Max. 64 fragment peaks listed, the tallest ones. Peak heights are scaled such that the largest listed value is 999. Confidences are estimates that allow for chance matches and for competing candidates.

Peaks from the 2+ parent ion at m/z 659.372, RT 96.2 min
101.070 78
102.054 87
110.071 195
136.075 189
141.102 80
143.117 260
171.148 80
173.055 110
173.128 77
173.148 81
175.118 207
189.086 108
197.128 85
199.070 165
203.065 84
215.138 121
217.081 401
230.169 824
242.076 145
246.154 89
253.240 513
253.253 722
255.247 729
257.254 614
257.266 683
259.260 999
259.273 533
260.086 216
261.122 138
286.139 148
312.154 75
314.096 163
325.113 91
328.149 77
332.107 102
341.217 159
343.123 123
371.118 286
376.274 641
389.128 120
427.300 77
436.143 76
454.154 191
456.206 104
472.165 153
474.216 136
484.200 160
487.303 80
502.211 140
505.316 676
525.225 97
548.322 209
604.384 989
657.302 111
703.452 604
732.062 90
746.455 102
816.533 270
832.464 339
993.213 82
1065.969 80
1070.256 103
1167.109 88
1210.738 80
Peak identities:
- y1, 376.274
- y2, 505.316
- y3, 604.384
- y4, 703.452
- y5, 816.533
- b3, 286.139
- b5, 502.211
- y2-H2O, 487.303
- b5-H2O, 484.200
- a2, 143.117
- a5, 474.216
- int(GDS-H2O), 242.076
- int(GDS), 260.086
- int(DSE-H2O), 314.096
- int(DSE), 332.107
- int(GDSE), 389.128
- E immonium, 102.054
- intact tag, 230.169
Peptide call: IGDSELVVEK[TMT6plex] (99%)
PTMs: a TMT 6/10/11-plex tag on K10 | Formula: C55[13C]4H101N12[15N]O20 | Share of listed intensity explained: 37% | From protein: Nucleolin (MGAL_10B047439, A0A8B6EPX2) | Location: 290-299 | Order not fixed by the main ion series: I1-D3, S4-E5

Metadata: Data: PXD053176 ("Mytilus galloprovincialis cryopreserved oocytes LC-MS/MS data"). The sample originates from Mytilus galloprovincialis. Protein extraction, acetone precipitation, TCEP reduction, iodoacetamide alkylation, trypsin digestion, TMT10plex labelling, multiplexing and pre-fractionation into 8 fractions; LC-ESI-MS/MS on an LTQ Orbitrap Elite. Experimental condition: material: oocytes; multiplexed conditions: seawater control, DMSO 1.5 M, ethylene glycol 1.5 M, each cryoprotectant with flash freezing or monitored slow freezing; fraction: 1. Digestion enzyme: trypsin. The instrument was LTQ Orbitrap Elite.